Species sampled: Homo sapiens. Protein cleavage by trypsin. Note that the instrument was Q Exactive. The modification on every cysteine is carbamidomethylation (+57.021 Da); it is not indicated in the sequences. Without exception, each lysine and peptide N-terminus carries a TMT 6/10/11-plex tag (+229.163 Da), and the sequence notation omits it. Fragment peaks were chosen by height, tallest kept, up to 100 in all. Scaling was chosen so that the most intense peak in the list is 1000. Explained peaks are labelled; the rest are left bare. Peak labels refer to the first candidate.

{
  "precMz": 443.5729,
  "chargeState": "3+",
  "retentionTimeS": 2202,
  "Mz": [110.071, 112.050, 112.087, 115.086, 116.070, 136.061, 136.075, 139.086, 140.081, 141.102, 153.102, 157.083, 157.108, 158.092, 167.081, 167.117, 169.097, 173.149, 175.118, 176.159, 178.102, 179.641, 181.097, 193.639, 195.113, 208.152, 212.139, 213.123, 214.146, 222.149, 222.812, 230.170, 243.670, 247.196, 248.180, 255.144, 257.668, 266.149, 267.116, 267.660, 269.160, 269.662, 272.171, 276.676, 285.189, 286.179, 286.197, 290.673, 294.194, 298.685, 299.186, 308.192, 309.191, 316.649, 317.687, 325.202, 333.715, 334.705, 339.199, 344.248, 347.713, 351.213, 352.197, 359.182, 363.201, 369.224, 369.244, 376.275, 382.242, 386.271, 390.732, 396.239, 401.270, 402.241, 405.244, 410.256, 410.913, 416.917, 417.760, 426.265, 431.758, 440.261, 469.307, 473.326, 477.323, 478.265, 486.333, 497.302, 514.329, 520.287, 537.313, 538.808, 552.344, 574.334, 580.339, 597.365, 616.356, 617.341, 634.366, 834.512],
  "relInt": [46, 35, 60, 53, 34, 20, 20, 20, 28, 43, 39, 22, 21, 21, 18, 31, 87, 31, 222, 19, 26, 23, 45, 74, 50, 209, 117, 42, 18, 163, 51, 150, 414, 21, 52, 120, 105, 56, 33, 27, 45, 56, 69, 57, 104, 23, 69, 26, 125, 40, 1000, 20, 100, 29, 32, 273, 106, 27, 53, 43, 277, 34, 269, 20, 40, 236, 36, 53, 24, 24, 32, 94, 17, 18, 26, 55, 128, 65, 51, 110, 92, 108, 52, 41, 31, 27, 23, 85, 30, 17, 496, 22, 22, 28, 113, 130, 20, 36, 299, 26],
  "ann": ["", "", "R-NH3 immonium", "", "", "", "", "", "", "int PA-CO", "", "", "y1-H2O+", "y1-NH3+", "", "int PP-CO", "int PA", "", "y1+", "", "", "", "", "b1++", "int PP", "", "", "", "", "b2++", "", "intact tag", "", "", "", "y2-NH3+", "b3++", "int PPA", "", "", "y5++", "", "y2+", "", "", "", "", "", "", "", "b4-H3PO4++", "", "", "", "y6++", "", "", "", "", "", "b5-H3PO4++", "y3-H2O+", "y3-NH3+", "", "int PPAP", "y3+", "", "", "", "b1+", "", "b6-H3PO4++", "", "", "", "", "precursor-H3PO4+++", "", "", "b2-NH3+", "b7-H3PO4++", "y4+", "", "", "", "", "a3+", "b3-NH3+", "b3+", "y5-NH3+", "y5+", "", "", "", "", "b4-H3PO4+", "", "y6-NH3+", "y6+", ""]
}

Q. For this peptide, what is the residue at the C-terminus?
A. Arginine (R)

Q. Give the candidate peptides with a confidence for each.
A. RGAT(ph)PPAPPR
Reliability: very strong, 99%
Other candidates: n/a

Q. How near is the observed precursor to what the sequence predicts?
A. The error is +0.3 ppm relative to the theoretical m/z of 443.5728.

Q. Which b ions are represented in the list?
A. b1, b2 and b3.

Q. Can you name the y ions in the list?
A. y1, y2, y3, y4, y5 and y6.

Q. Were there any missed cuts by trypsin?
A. 1 missed, following R1.